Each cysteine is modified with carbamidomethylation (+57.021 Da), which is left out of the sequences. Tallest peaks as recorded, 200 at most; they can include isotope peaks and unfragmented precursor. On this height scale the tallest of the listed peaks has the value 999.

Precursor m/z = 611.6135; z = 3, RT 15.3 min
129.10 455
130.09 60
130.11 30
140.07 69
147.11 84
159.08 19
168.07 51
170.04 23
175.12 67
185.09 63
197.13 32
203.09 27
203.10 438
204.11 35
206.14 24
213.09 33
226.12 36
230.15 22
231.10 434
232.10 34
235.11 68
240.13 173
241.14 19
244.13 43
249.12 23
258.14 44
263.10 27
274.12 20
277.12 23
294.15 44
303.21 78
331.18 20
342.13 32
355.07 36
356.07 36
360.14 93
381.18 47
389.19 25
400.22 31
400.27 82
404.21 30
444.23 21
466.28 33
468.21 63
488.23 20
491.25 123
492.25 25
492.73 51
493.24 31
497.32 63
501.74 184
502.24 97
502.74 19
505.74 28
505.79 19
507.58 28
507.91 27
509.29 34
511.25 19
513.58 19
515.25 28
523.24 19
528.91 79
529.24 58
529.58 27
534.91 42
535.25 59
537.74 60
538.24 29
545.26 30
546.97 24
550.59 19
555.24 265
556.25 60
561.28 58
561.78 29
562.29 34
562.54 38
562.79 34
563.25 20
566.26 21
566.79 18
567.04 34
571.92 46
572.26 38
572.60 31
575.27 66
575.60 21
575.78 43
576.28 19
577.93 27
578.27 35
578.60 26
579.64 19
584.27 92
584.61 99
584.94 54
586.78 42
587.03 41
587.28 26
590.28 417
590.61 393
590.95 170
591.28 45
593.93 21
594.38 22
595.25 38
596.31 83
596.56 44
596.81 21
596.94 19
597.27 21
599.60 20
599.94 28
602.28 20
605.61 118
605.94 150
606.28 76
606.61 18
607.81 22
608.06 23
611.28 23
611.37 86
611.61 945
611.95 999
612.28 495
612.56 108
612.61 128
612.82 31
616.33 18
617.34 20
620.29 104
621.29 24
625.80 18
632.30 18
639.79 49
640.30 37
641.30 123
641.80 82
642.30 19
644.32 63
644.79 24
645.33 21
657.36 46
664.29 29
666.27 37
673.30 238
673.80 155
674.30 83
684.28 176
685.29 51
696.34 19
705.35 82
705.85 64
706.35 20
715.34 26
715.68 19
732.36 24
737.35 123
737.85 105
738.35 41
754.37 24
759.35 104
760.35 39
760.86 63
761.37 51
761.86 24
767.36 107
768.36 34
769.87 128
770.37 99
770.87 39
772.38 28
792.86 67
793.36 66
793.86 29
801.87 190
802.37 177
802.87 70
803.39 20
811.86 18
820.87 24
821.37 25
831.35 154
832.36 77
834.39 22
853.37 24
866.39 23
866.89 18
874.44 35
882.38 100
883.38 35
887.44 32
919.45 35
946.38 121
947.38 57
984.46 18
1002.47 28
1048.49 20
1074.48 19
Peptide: TEEKGVDKDFESSSM(+15.99)K, probability 99%
Calculated monoisotopic mass: 1831.8146 Da
Mass error: +2.2 ppm
Bond coverage: 15 of 15
Protein: E3 ubiquitin-protein ligase RBBP6 (RBBP6, Q7Z6E9)
Residues: 1151-1166
Protein's organism: Homo sapiens
Neutral mass: 1831.819 Da
Residues whose order the peaks leave open: none
Peaks accounted for:
129.10 → y1-H2O+
130.09 → y1-NH3+
130.11 → y1-H2O+ isotope
147.11 → y1+
203.10 → a2+
204.11 → a2+ isotope
213.09 → b2-H2O+
230.15 → y2-CH4SO+
231.10 → b2+
232.10 → b2+ isotope
235.11 → int. DF-CO
240.13 → int. EK-H2O
241.14 → int. EK-H2O isotope
244.13 → int. DK
258.14 → int. EK
263.10 → int. DF
277.12 → y2-NH3+
294.15 → y2+
342.13 → b3-H2O+
360.14 → b3+
381.18 → y3+
400.22 → int. KGVD
404.21 → y4-CH4SO+
444.23 → b8++
468.21 → y4+
488.23 → b4+
491.25 → y5-CH4SO+
492.25 → y5-CH4SO+ isotope
492.73 → b9-H2O++
493.24 → b9-H2O++ isotope
501.74 → b9++
502.24 → b9++ isotope
502.74 → b9++ 2nd isotope
505.74 → y9-CH4SO++
534.91 → y14+++
535.25 → y14+++ isotope
537.74 → y9++
538.24 → y9++ isotope
545.26 → b5+
555.24 → y5+
556.25 → y5+ isotope
566.26 → b10-H2O++
575.27 → b10++
575.78 → b10++ isotope
576.28 → b10++ 2nd isotope
577.93 → y15+++
578.27 → y15+++ isotope
578.60 → y15+++ 2nd isotope
590.28 → p-CH4SO+++
590.61 → p-CH4SO+++ isotope
590.95 → p-CH4SO+++ 2nd isotope
591.28 → p-CH4SO+++ 3rd isotope
595.25 → y10++
605.61 → p-H2O+++
605.94 → p-NH3+++
606.28 → p-NH3+++ isotope
606.61 → p-NH3+++ 2nd isotope
611.61 → p+++
611.95 → p+++ isotope
612.28 → p+++ 2nd isotope
612.61 → p+++ 3rd isotope
616.33 → a6+
620.29 → y6-CH4SO+
621.29 → y6-CH4SO+ isotope
639.79 → b11++
640.30 → b11++ isotope
641.30 → y12-CH4SO++
641.80 → y12-CH4SO++ isotope
642.30 → y12-CH4SO++ 2nd isotope
644.32 → b6+
644.79 → y11++
645.33 → b6+ isotope
664.29 → y12-H2O++
666.27 → y6-H2O+
673.30 → y12++
673.80 → y12++ isotope
674.30 → y12++ 2nd isotope
684.28 → y6+
685.29 → y6+ isotope
705.35 → y13-CH4SO++
705.85 → y13-CH4SO++ isotope
706.35 → y13-CH4SO++ 2nd isotope
737.35 → y13++
737.85 → y13++ isotope
738.35 → y13++ 2nd isotope
759.35 → b7+
760.35 → b7+ isotope
767.36 → y7-CH4SO+
768.36 → y7-CH4SO+ isotope
769.87 → y14-CH4SO++
770.37 → y14-CH4SO++ isotope
770.87 → y14-CH4SO++ 2nd isotope
792.86 → y14-H2O++
793.36 → y14-H2O++ isotope
793.86 → y14-H2O++ 2nd isotope
801.87 → y14++
802.37 → y14++ isotope
802.87 → y14++ 2nd isotope
831.35 → y7+
832.36 → y7+ isotope
834.39 → y15-CH4SO++
866.39 → y15++
866.89 → y15++ isotope
882.38 → y8-CH4SO+
883.38 → y8-CH4SO+ isotope
887.44 → b8+
946.38 → y8+
947.38 → y8+ isotope
984.46 → b9-H2O+
1002.47 → b9+
1074.48 → y9+

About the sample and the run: Organism of origin: Homo sapiens. Experimental condition: strain: HEK293T; material: cells. The protease here was trypsin. Fragmentation mode: HCD.